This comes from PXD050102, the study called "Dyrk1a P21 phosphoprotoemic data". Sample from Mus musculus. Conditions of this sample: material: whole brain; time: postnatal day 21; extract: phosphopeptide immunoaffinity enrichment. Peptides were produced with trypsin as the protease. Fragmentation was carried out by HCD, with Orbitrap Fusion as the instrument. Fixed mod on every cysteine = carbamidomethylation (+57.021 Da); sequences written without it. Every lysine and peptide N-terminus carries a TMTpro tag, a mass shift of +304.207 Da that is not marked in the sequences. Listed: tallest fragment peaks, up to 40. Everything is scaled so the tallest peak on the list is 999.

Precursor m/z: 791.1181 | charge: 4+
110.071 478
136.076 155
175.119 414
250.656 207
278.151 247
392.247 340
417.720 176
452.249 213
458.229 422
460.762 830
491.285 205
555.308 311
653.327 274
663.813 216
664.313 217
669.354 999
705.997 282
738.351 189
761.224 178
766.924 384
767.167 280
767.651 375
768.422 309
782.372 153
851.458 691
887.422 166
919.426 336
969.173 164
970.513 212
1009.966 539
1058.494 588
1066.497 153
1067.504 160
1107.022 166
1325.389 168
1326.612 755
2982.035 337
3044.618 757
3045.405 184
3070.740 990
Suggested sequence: SYNVT(ph)PPPIEESHPYFHEIYSDR (prob. 0.99)
PTMs: phosphorylation on T5
Molecular formula: C135[13C]7H203N32[15N]2O46P
Calculated mass: 3160.4504 Da
Error: -2.2 ppm
Backbone bonds with an ion: 13 of 22
Precursor neutral mass: 3160.443 Da
Ions assigned:
110.071 → imm(H)
136.076 → imm(Y)
175.119 → y1
392.247 → b1
555.308 → b2
653.327 → y5
663.813 → y10++
664.313 → y10++ isotope
669.354 → b3
705.997 → y17+++
738.351 → y18+++
768.422 → b4
782.372 → y6
851.458 → b5-H3PO4
919.426 → y7
1009.966 → y16++
1058.494 → y17++
1066.497 → y8
1067.504 → y8 isotope
1107.022 → y18++
1326.612 → y10